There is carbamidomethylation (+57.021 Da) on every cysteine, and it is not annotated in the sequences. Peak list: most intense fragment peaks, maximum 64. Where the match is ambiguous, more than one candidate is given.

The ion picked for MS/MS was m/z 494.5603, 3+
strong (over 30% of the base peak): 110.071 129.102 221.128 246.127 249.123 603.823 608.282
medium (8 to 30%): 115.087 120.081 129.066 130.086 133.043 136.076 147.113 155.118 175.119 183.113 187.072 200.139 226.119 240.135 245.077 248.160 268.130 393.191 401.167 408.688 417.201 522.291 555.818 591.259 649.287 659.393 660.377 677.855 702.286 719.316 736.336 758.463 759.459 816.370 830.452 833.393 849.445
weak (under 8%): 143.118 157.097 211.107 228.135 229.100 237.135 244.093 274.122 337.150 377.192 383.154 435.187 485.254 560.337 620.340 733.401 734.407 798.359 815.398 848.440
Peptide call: TFEGVDPQNTSMR, near certain, 99%
Molecular formula: C61H96N18O23S
Calculated mass: 1480.6616 Da
Matched intensity: 35%
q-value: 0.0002
Protein: Rab GDP dissociation inhibitor alpha (Gdi1, P50396)
Location: 157-169
Taxon: Mus musculus
Order taken from the database: T1-F2, E3-G4, V5-D6, N9-T10, S11-M12
Ions assigned: 175.119 is y1, 393.191 is y3, 608.282 is y5, 736.336 is y6, 833.393 is y7, 417.201 is y7^2, 249.123 is b2, 435.187 is b4, 649.287 is b6, 591.259 is y5-NH3, 719.316 is y6-NH3, 816.370 is y7-NH3, 408.688 is y7-NH3^2, 221.128 is a2, 401.167 is int(EGVD), 120.081 is Imm-F

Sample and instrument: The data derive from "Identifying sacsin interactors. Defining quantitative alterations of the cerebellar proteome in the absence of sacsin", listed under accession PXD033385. Species listed for the study: Homo sapiens and Mus musculus. The protease here was trypsin. Tandem mass spectra were obtained by HCD.